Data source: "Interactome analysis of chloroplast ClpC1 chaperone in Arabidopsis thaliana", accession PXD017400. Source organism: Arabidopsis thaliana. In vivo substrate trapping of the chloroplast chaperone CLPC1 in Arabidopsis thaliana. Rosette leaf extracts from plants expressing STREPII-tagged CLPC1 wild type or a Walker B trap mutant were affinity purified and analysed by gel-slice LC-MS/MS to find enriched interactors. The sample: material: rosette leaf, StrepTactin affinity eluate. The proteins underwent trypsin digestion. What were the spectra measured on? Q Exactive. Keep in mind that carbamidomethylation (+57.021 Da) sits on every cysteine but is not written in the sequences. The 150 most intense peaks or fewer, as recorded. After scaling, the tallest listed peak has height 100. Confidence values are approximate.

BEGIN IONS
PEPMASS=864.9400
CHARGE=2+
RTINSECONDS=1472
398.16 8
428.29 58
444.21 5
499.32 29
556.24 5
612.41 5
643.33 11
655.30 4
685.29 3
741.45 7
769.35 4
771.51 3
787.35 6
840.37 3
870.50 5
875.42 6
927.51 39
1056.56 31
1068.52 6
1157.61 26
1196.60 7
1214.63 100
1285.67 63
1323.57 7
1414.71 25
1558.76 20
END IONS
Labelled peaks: 428.29: y4, 444.21: b5, 499.32: y5, 612.41: y6, 643.33: y13²⁺, 655.30: b8-H2O, 741.45: y7, 870.50: y8, 927.51: y9, 1056.56: y10, 1157.61: y11, 1196.60: y12-H2O, 1214.63: y12, 1285.67: y13, 1414.71: y14, 1558.76: y16
Sequence: VAGSEAGTEGEEIAPLAK - very strong, 99%
Mods: none
Molecular formula: C73H121N19O29
Calculated mass: 1727.8578 Da
Intensity explained: 90%
Bond coverage: 12 of 17
Termini: one end was not made by the enzyme
Residues the ladder does not order: V1-A2, G3-S4, P15-K18